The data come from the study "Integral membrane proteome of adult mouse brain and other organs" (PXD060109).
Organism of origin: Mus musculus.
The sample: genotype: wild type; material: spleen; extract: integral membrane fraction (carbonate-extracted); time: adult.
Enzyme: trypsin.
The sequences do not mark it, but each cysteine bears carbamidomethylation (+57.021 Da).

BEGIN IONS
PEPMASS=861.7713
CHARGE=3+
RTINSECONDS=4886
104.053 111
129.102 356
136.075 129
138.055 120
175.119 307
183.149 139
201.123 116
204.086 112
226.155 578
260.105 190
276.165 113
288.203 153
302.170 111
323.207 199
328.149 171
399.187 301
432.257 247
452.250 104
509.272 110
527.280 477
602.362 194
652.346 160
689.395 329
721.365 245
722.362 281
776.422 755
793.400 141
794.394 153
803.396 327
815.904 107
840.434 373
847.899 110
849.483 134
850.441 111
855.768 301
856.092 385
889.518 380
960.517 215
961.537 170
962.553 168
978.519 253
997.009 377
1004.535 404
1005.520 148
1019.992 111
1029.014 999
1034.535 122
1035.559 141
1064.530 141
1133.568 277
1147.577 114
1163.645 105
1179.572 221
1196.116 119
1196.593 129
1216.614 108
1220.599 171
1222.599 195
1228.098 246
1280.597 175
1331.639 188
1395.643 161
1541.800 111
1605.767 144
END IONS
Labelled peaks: y1 (175.119) | y2 (276.165) | y4 (432.257) | y6 (602.362) | y7 (689.395) | y8 (776.422) | y9 (889.518) | y10 (1004.535) | y11 (1133.568) | y12 (1280.597) | y13 (1395.643) | y15 (1605.767) | y15^2 (803.396) | y19^2 (1029.014) | y20^2 (1064.530) | y22^2 (1179.572) | y23^2 (1228.098) | b2 (226.155) | b5 (527.280) | b8 (849.483) | b9 (978.519) | b12^2 (652.346) | b15^2 (847.899) | b19^2 (1019.992) | y12-CH4SO (1216.614) | y13-CH4SO (1331.639) | y15-H2O^2 (794.394) | y19-CH4SO^2 (997.009) | y22-CH4SO^2 (1147.577) | b5-H2O (509.272) | b9-H2O (960.517) | b23-NH3^2 (1196.593) | precursor-CH4SO^3 (840.434) | precursor-H2O^3 (855.768) | precursor-NH3^3 (856.092) | internal LS (201.123) | internal PPK (323.207) | internal PTE (328.149) | internal PTEA (399.187) | internal PPKE (452.250) | immonium M (104.053)
Plausible peptides:
* KPTEAPPKEPLDM[Oxidation]EDLSSGLGVTR (0.99)
Modified residues: oxidation on M13
Chemical formula: C110H183N29O40S
Theoretical neutral mass: 2582.2898 Da
Error: +0.9 ppm
Explained intensity: 75%
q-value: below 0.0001
Protein: Isoform Short of H-2 class II histocompatibility antigen gamma chain (Cd74, P04441-2)
Protein's organism: Mus musculus
Precursor neutral mass: 2582.292 Da
Order not shown by the fragments: T3-E4, P6-K8, P10-L11, G21-V22